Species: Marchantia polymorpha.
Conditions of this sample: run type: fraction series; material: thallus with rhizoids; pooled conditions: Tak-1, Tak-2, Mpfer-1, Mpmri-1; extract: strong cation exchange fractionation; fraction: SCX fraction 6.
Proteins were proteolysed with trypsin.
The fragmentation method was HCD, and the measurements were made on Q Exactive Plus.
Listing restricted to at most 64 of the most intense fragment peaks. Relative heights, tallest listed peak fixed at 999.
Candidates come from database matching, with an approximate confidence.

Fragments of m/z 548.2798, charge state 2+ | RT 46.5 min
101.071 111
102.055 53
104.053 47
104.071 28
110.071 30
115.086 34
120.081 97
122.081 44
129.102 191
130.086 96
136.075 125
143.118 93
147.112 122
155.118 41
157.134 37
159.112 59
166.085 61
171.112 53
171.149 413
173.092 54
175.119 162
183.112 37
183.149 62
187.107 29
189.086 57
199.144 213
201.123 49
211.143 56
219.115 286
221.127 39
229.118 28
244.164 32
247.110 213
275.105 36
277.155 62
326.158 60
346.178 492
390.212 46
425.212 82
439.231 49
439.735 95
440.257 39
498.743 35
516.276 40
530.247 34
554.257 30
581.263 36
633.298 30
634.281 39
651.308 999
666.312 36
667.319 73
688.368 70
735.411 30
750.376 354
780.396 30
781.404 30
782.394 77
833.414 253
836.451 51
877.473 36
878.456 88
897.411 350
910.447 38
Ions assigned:
175.119,y1
425.212,y3
554.257,y4
651.308,y5
326.158,y5^2
750.376,y6
897.411,y7
498.743,y8^2
199.144,b2
346.178,b3
633.298,y5-H2O
634.281,y5-NH3
833.414,y7-CH4SO
171.149,a2
516.276,prec-CH4SO^2
219.115,int. VM(ox)-CO
247.110,int. VM(ox)
102.055,immonium E
104.053,immonium M
136.075,immonium Y
Assignment: VVM(ox)VPESYR (firm)
PTMs: oxidation on M3
Intensity explained: 63%
Bonds covered: 7 of 8
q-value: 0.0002
From protein: Nudix hydrolase domain-containing protein (AXG93_4324s1400, A0A176W185)
Measured neutral mass: 1094.545 Da